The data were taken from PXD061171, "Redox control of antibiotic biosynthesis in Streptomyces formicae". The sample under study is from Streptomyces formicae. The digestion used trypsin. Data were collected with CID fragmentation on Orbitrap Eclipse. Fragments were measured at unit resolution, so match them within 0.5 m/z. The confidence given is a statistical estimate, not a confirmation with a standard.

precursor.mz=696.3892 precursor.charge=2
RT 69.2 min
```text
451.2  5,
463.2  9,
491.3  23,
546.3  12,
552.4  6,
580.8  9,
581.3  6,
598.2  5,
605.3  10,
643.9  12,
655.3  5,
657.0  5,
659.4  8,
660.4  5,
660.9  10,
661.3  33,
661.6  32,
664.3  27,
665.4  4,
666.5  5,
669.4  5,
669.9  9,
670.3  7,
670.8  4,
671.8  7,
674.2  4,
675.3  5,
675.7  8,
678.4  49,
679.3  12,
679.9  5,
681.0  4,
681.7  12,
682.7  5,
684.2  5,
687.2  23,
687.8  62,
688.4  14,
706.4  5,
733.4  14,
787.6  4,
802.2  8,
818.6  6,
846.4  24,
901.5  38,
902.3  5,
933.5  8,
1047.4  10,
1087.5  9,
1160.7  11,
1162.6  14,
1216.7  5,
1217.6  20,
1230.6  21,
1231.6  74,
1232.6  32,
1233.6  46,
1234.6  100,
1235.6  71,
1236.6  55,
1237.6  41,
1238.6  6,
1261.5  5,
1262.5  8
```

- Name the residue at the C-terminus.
  R = arginine.

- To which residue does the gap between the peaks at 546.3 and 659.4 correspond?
  Spacing 113.1 -> leucine or isoleucine (L/I), residue mass 113.1.

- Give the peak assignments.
  y(5) = 546.3, y(6) = 659.4, y(8) = 901.5, y(8)^2+ = 451.2, b(1) = 491.3, b(2) = 605.3, b(3) = 733.4, b(4) = 846.4, b(5) = 933.5, b(6) = 1047.4, b(7) = 1160.7, b(8) = 1217.6, a(1) = 463.2, precursor-18^2+ = 687.8, y(8) 13C = 902.3

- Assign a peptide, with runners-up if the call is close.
  [TMTpro]-WNQISNLGR
Estimated confidence: 0.99

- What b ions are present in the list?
  b1, b2, b3, b4, b5, b6, b7 and b8.

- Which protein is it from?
  CDP-diacylglycerol--glycerol-3-phosphate 3-phosphatidyltransferase (KY5_1118c, A0A291Q3R5), residues 70 to 78.